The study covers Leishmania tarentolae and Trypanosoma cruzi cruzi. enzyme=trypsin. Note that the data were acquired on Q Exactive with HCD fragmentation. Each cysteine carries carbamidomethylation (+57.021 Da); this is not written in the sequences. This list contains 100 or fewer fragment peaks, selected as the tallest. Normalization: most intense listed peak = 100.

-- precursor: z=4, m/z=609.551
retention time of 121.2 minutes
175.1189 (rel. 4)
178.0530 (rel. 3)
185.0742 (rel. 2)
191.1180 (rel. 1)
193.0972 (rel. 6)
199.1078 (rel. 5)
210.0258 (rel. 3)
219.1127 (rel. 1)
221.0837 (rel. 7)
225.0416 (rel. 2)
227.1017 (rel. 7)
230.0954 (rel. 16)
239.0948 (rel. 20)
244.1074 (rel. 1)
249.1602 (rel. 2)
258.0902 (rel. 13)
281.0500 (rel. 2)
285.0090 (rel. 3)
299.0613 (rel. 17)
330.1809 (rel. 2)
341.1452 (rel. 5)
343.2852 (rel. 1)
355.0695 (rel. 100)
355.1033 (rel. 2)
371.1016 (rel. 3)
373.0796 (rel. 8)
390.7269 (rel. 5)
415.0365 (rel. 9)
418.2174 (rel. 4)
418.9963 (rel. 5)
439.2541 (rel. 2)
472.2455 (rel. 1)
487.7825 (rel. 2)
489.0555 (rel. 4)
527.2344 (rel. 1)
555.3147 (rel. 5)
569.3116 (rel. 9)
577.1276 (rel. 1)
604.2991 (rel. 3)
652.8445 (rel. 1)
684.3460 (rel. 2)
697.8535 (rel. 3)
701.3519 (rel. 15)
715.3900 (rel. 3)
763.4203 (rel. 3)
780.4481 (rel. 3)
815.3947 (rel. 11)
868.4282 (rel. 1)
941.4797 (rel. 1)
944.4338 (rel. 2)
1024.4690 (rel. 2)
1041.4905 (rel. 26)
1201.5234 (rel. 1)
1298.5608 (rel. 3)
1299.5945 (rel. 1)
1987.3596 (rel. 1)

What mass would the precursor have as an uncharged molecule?
The value is 2434.175 Da, the product of (m/z − 1.00728) and 4.

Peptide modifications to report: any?
Modifications to report: none.

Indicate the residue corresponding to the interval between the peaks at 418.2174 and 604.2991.
Delta = 186.0817; match: tryptophan (W) (residue mass 186.0793).

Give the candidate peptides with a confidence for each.
RRGEPLAPPYPCPENPWGWR - firm

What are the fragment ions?
y1	175.1189
internal PEN	341.1452
b7^2	390.7269
y3	418.2174
b8^2	439.2541
b9^2	487.7825
b10^2	569.3116
y4	604.2991
b12^2	697.8535
y5	701.3519
b7-17	763.4203
b7	780.4481
y6	815.3947
y7	944.4338
y8-17	1024.4690
y8	1041.4905
y9	1201.5234

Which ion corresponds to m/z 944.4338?
The peak at m/z 944.4338 comes from y7, that is, the last 7 residues (ENPWGWR), charge 1+.

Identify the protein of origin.
Kinteoplast poly(A) polymerase complex 1 subunit (LtaPh_3228700, A0A640KPE5, Leishmania tarentolae), residues 811 to 830.

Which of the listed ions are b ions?
b7, b8, b9, b10 and b12.

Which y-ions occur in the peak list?
y1, y3, y4, y5, y6, y7, y8 and y9.